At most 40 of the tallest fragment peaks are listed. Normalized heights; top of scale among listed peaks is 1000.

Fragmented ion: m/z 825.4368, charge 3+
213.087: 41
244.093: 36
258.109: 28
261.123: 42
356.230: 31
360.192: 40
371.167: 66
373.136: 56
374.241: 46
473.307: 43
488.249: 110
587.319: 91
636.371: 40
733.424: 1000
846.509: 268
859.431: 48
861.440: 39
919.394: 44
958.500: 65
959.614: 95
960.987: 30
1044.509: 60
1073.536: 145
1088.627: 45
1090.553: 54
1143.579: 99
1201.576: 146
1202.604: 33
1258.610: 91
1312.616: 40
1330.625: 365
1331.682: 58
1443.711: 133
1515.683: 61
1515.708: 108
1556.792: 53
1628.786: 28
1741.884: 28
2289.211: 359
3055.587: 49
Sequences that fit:
* ANPDYLRDVVDQELLPYVQVK (99%)
Chemical formula: C112H176N28O35; Share of listed intensity explained: 64%
Fragment ions: 733.424 is y6, 2289.211 is y19, 846.509 is y7, 488.249 is PYVQ internal, 1515.708 is b13, 1143.579 is b10, 1258.610 is b11, 587.319 is PYVQV internal, 1044.509 is b9, 373.136 is DQE internal, 374.241 is y3, 1088.627 is y9, 473.307 is y4, 261.123 is PY internal, 213.087 is PD internal, 636.371 is y5, 360.192 is PYV internal, 244.093 is DQ internal, 356.230 is y3-H2O, 1741.884 is b15, 1628.786 is b14, 258.109 is QE internal

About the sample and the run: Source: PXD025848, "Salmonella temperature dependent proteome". This one is from Salmonella enterica subsp. enterica serovar Typhimurium str. 14028S. Experimental condition: strain: 14028s (NCTC 12023); genotype: wild type; material: whole cell lysate; treatment: growth temperature 20 °C; medium: LB medium. The digest was prepared with trypsin. The instrument in this experiment was Q Exactive.